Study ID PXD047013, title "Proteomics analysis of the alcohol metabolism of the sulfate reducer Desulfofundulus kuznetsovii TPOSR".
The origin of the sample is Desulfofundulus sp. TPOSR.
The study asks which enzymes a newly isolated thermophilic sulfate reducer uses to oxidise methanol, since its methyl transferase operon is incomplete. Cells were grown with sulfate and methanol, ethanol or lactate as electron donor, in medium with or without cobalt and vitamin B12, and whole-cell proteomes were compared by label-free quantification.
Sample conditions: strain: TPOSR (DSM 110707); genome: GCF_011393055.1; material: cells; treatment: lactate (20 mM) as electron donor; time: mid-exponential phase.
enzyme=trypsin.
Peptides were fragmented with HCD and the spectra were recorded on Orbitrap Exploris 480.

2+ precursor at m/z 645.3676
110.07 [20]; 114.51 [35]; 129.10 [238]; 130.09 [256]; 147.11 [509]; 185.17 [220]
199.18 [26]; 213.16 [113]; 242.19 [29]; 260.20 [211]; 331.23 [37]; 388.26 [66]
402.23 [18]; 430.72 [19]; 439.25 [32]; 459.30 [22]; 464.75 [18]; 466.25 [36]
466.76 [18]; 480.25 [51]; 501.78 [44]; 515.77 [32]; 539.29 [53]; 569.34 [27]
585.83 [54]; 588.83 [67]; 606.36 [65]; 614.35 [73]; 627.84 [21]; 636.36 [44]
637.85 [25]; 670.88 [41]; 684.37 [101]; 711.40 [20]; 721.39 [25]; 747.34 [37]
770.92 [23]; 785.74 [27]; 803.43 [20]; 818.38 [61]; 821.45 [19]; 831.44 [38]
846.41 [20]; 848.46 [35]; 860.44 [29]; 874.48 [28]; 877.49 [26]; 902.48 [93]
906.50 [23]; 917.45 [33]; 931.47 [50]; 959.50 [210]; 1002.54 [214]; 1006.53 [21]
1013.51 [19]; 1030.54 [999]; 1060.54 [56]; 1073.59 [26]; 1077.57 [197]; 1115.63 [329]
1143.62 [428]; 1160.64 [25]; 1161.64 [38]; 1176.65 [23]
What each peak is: {"129.10": "y1-H2O", "130.09": "y1-NH3", "147.11": "y1", "185.17": "a2", "213.16": "b2", "242.19": "y2-H2O", "260.20": "y2", "331.23": "y3", "388.26": "y4", "439.25": "y8++", "459.30": "y5", "480.25": "b9++", "515.77": "b10++", "539.29": "y10++", "569.34": "b5", "588.83": "y11++", "606.36": "y6", "636.36": "prec-H2O++", "684.37": "b6", "721.39": "y7", "831.44": "b7", "874.48": "a8", "877.49": "y8", "902.48": "b8", "959.50": "b9", "1002.54": "a10", "1006.53": "y9", "1013.51": "b10-NH3", "1030.54": "b10", "1060.54": "y10-NH3", "1077.57": "y10", "1115.63": "a11", "1143.62": "b11"}
Best candidate: LVAERDFAGAIK (confidence 99%)
Mass error: +5.2 ppm
Bond coverage: 11 of 11
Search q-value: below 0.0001
Precursor neutral mass: 1288.721 Da
Stretches of unproven order: none